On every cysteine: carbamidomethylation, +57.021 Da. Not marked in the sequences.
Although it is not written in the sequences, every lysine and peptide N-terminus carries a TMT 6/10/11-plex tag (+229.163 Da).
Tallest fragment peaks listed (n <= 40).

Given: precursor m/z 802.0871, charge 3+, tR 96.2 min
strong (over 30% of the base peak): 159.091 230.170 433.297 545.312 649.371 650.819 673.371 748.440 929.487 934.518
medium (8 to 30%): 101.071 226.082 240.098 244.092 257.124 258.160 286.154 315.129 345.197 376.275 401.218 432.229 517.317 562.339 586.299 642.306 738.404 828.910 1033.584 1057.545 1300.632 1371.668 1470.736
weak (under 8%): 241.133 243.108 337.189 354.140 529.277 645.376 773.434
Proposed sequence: DSIQQQQNEAVWVSEGK 99%
Formula: C98[13C]8H168N26[15N]2O35
Matched intensity: 83%
Bonds covered: 14 of 16
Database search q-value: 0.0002
Protein match: Tight junction protein 2 (Tjp2, Q9Z0U1)
Neutral mass: 2403.239 Da
What each peak is:
ion	m/z
Imm-Q	101.07
Imm-W	159.09
int. NE-H2O	226.08
intact tag	230.17
int. QN	243.11
int. NE	244.09
int. QQ	257.12
int. VW-CO	258.16
int. VW	286.15
int. NEA	315.13
b1+	345.20
y1+	376.28
b2+	432.23
y2+	433.30
a3+	517.32
b3+	545.31
y3+	562.34
a4+	645.38
y4+	649.37
b4+	673.37
y5+	748.44
b6+	929.49
y6+	934.52
y7+	1033.58
b7+	1057.55
b9+	1300.63
b10+	1371.67
b11+	1470.74

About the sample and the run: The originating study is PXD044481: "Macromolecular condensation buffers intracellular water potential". Organism: Mus musculus. Sample conditions: material: primary lung fibroblasts; tmt channels: control, hypoosmotic, hyperosmotic, low temperature, high temperature (duplicates) mixed in one run. For digestion, trypsin was used. How were the spectra acquired? On Q Exactive, using HCD.